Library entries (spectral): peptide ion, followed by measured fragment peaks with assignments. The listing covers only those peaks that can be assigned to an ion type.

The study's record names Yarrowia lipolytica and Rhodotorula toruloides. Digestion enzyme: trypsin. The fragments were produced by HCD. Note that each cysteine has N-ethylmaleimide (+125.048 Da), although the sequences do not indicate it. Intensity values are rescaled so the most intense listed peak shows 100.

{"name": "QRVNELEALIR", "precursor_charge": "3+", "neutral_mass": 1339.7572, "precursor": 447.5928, "peaks": {"112.086": [1.6, "immonium R-NH3"],"157.133": [2.2, "int. AL-CO"],"158.091": [2.5, "y1-NH3"],"173.092": [1.2, "int. EA-CO"],"175.118": [21.9, "y1"],"185.128": [1.6, "int. AL"],"201.087": [2.1, "int. EA"],"201.146": [1.7, "y3++"],"215.138": [2.7, "int. EL-CO"],"226.082": [1.3, "int. NE-H2O"],"240.637": [2.5, "b4-H2O++"],"243.133": [3.0, "int. EL"],"244.093": [1.5, "int. NE"],"249.642": [3.0, "b4++"],"268.140": [3.4, "b2-NH3"],"271.176": [4.9, "y2-NH3"],"285.166": [3.5, "b2"],"288.202": [14.7, "y2"],"305.158": [7.1, "b5-H2O++"],"305.650": [3.9, "b5-NH3++"],"314.164": [15.9, "b5++"],"361.701": [2.9, "b6-H2O++"],"367.205": [1.6, "b3-NH3"],"370.708": [1.4, "b6++"],"384.232": [1.6, "b3"],"401.286": [19.8, "y3"],"426.222": [2.7, "b7-H2O++"],"435.229": [1.3, "b7++"],"441.588": [1.7, "precursor-H2O+++"],"455.296": [1.6, "y4-NH3"],"472.324": [63.3, "y4"],"481.252": [7.3, "b4-NH3"],"498.278": [16.3, "b4"],"499.265": [1.6, "int. RVNE"],"583.356": [16.1, "y5-H2O"],"584.346": [1.4, "y5-NH3"],"599.326": [16.4, "a5"],"601.367": [100.0, "y5"],"609.308": [4.9, "b5-H2O"],"610.295": [13.9, "b5-NH3"],"627.321": [98.4, "b5"],"712.409": [3.0, "a6"],"714.451": [13.2, "y6"],"722.398": [1.5, "b6-H2O"],"723.380": [3.7, "b6-NH3"],"740.405": [17.9, "b6"],"825.481": [1.4, "y7-H2O"],"841.452": [1.1, "a7"],"843.492": [1.6, "y7"],"852.422": [1.3, "b7-NH3"],"869.449": [7.0, "b7"],"940.488": [2.8, "b8"]}}
Est. probability: 99%

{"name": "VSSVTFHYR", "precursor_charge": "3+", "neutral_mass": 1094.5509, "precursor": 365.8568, "peaks": {"110.070": [6.8, "immonium H"],"120.080": [3.7, "immonium F"],"136.075": [1.0, "immonium Y"],"147.076": [9.6, "int. SS-CO"],"157.060": [1.3, "int. SS-H2O"],"158.092": [1.2, "y1-NH3"],"159.112": [37.9, "a2"],"169.097": [1.2, "b2-H2O"],"173.127": [2.6, "int. VT-CO"],"175.070": [9.0, "int. SS"],"175.118": [11.5, "y1"],"187.107": [11.1, "b2"],"201.123": [3.9, "int. VT"],"221.127": [6.9, "int. TF-CO"],"238.123": [9.5, "y3++"],"249.123": [1.4, "int. TF"],"256.128": [10.6, "b3-H2O"],"270.144": [2.4, "int. SVT-H2O"],"273.134": [1.3, "int. HY-CO"],"274.140": [1.5, "b3"],"285.134": [3.9, "int. FH"],"288.155": [2.8, "int. SVT"],"301.129": [2.1, "int. HY"],"311.658": [8.8, "y4++"],"321.156": [3.1, "y2-NH3"],"338.182": [17.1, "y2"],"353.177": [2.7, "y5-H2O++"],"362.182": [19.5, "y5++"],"375.186": [3.0, "int. SSVT"],"386.180": [6.2, "int. TFH"],"402.709": [1.5, "y6-H2O++"],"411.716": [9.1, "y6++"],"446.227": [2.7, "y7-H2O++"],"455.232": [7.5, "y7++"],"458.215": [6.0, "y3-NH3"],"475.241": [34.5, "y3"],"485.247": [1.6, "int. VTFH"],"489.744": [2.8, "y8-H2O++"],"498.748": [7.8, "y8++"],"549.241": [1.6, "int. TFHY"],"605.283": [2.7, "y4-NH3"],"622.310": [39.6, "y4"],"705.347": [2.7, "y5-H2O"],"706.331": [5.1, "y5-NH3"],"723.357": [100.0, "y5"],"804.417": [1.4, "y6-H2O"],"805.396": [1.6, "y6-NH3"],"822.425": [20.8, "y6"],"909.459": [3.1, "y7"]}}
Est. probability: 99%

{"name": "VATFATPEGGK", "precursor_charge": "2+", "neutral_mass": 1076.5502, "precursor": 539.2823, "peaks": {"120.081": [4.7, "immonium F"],"129.102": [2.8, "y1-H2O"],"143.118": [29.6, "a2"],"145.097": [1.6, "int. AT-CO"],"147.113": [2.3, "y1"],"171.113": [40.0, "b2"],"173.092": [5.3, "int. AT"],"199.108": [1.1, "int. TP"],"204.134": [1.4, "y2"],"219.113": [1.8, "int. FA"],"221.128": [37.3, "int. TF-CO"],"227.103": [1.1, "int. PE"],"231.113": [6.0, "int. TF-H2O"],"249.124": [16.5, "int. TF"],"254.150": [10.3, "b3-H2O"],"261.156": [11.1, "y3"],"272.161": [20.8, "b3"],"302.150": [7.9, "int. ATF-H2O"],"320.161": [6.2, "int. ATF"],"341.146": [1.7, "int. PEGG"],"390.200": [1.5, "y4"],"391.197": [2.6, "int. ATFA"],"394.700": [5.4, "y8-H2O++"],"401.219": [7.9, "b4-H2O"],"403.707": [6.8, "y8++"],"419.231": [2.0, "b4"],"421.210": [2.3, "int. TFAT"],"445.225": [30.4, "y9-H2O++"],"454.230": [12.3, "y9++"],"462.270": [1.4, "a5"],"469.241": [3.9, "y5-H2O"],"472.257": [3.8, "b5-H2O"],"480.744": [30.0, "y10-H2O++"],"487.252": [54.0, "y5"],"490.272": [1.4, "b5"],"530.278": [46.5, "precursor-H2O++"],"570.288": [3.3, "y6-H2O"],"573.304": [2.9, "b6-H2O"],"588.300": [45.8, "y6"],"641.327": [9.6, "y7-H2O"],"659.336": [100.0, "y7"],"788.392": [4.4, "y8-H2O"],"799.397": [1.2, "b8-H2O"],"806.404": [57.7, "y8"],"889.439": [6.4, "y9-H2O"],"907.451": [72.9, "y9"],"960.479": [5.6, "y10-H2O"],"978.488": [21.9, "y10"]}}
Est. probability: 99%

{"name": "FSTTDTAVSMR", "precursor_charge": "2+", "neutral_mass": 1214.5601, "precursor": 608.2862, "peaks": {"120.080": [100.0, "immonium F"],"175.119": [15.8, "y1"],"207.113": [38.4, "a2"],"217.097": [13.3, "b2-H2O"],"235.108": [17.9, "b2"],"306.159": [7.5, "y2"],"318.143": [16.7, "b3-H2O"],"381.183": [5.5, "y7-H2O++"],"393.192": [29.6, "y3"],"419.196": [6.5, "b4-H2O"],"431.708": [5.8, "y8-H2O++"],"482.234": [17.8, "y9-H2O++"],"492.261": [28.7, "y4"],"563.298": [35.3, "y5"],"664.345": [69.0, "y6"],"761.356": [7.1, "y7-H2O"],"779.373": [94.0, "y7"],"880.421": [69.4, "y8"],"964.450": [13.6, "y9-NH3"],"981.469": [71.2, "y9"],"1050.496": [6.9, "y10-H2O"],"1068.502": [40.3, "y10"]}}
Est. probability: 99%

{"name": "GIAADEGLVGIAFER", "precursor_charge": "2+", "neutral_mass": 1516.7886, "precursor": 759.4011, "peaks": {"120.080": [6.7, "immonium F"],"143.117": [27.2, "a2"],"171.112": [19.6, "b2"],"175.118": [9.3, "y1"],"242.149": [34.9, "b3"],"245.076": [3.4, "int. DE"],"258.107": [10.3, "int. AAD"],"302.098": [4.4, "int. DEG"],"304.160": [4.3, "y2"],"313.186": [9.0, "b4"],"410.200": [2.5, "b5-H2O"],"428.216": [6.3, "b5"],"451.229": [12.1, "y3"],"522.266": [35.9, "y4"],"529.258": [4.0, "a6"],"539.245": [6.7, "b6-H2O"],"557.254": [11.2, "b6"],"596.263": [4.3, "b7-H2O"],"614.276": [6.6, "b7"],"635.351": [13.2, "y5"],"692.371": [100.0, "y6"],"699.363": [7.2, "a8"],"709.349": [7.4, "b8-H2O"],"727.361": [10.0, "b8"],"750.392": [7.8, "precursor-H2O++"],"791.439": [72.1, "y7"],"808.416": [4.6, "b9-H2O"],"826.429": [7.1, "b9"],"904.523": [18.5, "y8"],"961.545": [61.8, "y9"],"1090.585": [34.0, "y10"],"1205.614": [54.7, "y11"],"1276.646": [30.5, "y12"],"1347.685": [20.7, "y13"]}}
Est. probability: 99%